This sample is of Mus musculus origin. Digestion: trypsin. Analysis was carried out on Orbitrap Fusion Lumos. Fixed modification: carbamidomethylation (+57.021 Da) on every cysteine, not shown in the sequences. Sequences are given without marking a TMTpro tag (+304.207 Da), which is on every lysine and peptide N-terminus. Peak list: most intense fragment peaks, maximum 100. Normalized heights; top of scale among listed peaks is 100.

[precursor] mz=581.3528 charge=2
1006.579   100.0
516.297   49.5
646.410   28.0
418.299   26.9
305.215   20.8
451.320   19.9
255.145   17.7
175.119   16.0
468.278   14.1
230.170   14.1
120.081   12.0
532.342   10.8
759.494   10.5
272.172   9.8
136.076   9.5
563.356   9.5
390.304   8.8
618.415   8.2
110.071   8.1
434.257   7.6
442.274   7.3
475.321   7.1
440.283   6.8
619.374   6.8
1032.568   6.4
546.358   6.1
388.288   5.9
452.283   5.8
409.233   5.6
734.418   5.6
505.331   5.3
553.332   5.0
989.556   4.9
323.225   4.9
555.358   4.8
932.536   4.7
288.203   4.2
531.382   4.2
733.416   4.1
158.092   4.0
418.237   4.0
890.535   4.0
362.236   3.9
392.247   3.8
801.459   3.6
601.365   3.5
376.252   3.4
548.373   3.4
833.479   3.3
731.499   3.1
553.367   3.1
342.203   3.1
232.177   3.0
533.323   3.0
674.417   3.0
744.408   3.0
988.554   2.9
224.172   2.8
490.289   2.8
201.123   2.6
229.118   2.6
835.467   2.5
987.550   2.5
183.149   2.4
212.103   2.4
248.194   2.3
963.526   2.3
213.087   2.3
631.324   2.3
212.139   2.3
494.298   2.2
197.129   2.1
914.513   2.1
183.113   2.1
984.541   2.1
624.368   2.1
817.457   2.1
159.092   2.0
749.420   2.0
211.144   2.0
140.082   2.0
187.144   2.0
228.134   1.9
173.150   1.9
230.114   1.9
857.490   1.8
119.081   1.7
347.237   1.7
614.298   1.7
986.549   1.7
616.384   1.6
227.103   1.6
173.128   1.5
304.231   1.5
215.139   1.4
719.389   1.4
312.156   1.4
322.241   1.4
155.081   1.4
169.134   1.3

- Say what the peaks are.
  - y4, 516.30
- b3, 646.41
- b1, 418.30
- tag ion, 305.22
- y2-17, 255.15
- y1, 175.12
- b4, 759.49
- y2, 272.17
- a1, 390.30
- a3, 618.42
- b2, 531.38
- y1-17, 158.09
- b5, 890.54
- a4, 731.50
- int(LDL), 342.20
- y6, 744.41
- y5, 631.32
- y5-17, 614.30

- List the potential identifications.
  LLDLMPR - very strong, 99%

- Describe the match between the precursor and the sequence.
  The theoretical m/z is 581.3529, which gives an error of -0.1 ppm.

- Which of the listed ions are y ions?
  y1, y2, y4, y5 and y6.